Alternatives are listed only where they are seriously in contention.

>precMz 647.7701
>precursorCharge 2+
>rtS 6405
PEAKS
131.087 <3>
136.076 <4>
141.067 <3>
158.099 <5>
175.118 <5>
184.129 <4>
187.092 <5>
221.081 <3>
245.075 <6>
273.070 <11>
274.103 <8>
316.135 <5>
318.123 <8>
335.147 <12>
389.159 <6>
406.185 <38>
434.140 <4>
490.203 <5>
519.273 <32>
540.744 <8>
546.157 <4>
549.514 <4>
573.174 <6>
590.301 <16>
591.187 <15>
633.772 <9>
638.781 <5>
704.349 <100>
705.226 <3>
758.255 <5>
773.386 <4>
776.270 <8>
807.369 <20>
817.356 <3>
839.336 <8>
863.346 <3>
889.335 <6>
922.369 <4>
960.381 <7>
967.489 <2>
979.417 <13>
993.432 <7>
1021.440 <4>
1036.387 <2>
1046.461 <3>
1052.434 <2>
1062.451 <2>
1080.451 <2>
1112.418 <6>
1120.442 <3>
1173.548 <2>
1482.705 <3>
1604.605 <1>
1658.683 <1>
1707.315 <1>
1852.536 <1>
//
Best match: GNC(gsh)PVLAC(cam)R
ID confidence: 0.80
Observed mass: 1293.526 Da
Identified fragments: y1 = 175.118 | y2-NH3 = 318.123 | y2 = 335.147 | y3-NH3 = 389.159 | y3 = 406.185 | y4 = 519.273 | b5-H2O = 758.255 | b5 = 776.270 | b7 = 960.381 | b8 = 1120.442

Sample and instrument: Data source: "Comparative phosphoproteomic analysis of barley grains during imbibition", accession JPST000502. The study asks how after-ripening, which reduces grain dormancy, changes phosphosignaling in barley embryos during water imbibition. Freshly harvested and after-ripened half-grains were imbibed for 0, 1, 3 and 10 h, and the phosphoproteomes of the dissected embryos were compared. Sample conditions: organism: Hordeum vulgare; strain: Golden Promise; material: embryo; extract: phosphopeptide enrichment (HAMMOC, titania). Proteolytic enzyme: trypsin. These spectra were measured on TripleTOF 5600.